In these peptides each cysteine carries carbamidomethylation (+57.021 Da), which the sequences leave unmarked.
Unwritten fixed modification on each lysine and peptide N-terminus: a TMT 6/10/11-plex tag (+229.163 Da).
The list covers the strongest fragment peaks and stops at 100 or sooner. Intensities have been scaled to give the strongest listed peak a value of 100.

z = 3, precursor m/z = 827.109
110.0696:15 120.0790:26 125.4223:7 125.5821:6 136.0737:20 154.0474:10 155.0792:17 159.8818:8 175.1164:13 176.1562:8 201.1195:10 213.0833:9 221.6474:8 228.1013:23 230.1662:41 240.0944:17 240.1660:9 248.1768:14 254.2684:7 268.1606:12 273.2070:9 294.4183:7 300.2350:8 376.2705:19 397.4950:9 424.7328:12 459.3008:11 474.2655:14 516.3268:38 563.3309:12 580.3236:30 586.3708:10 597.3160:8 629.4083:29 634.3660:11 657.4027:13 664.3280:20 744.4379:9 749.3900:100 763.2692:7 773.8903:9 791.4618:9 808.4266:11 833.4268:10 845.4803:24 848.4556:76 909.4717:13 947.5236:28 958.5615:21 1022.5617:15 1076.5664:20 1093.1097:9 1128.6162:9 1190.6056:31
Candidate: YGLADVVENPGIITDIGM[Oxidation]K
Assignment confidence: near certain
Elemental formula: C105[13C]8H185N23[15N]2O34S | Calculated monoisotopic mass: 2478.3446 Da | Explained intensity: 60% | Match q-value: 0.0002 | Protein's organism: Mus musculus
Explained peaks: 136.0737 Imm-Y, 230.1662 intact tag, 268.1606 internal PGI, 376.2705 y1+, 516.3268 y3-CH4SO+, 563.3309 b3+, 580.3236 y3+, 597.3160 internal PGIITD, 629.4083 y4-CH4SO+, 634.3660 b4+, 744.4379 y5-CH4SO+, 749.3900 b5+, 808.4266 y5+, 845.4803 y6-CH4SO+, 848.4556 b6+, 909.4717 y6+, 947.5236 b7+, 958.5615 y7-CH4SO+, 1022.5617 y7+, 1076.5664 b8+, 1190.6056 b9+

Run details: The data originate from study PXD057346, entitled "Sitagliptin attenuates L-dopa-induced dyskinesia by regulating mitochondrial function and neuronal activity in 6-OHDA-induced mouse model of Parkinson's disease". Derived from Mus musculus. Conditions of this sample: run type: fraction series; material: striatum; mixed conditions: vehicle + L-dopa and sitagliptin + L-dopa; fraction: fraction 03. Digested with trypsin. Fragmentation was carried out by HCD, with Orbitrap Exploris 240 as the instrument.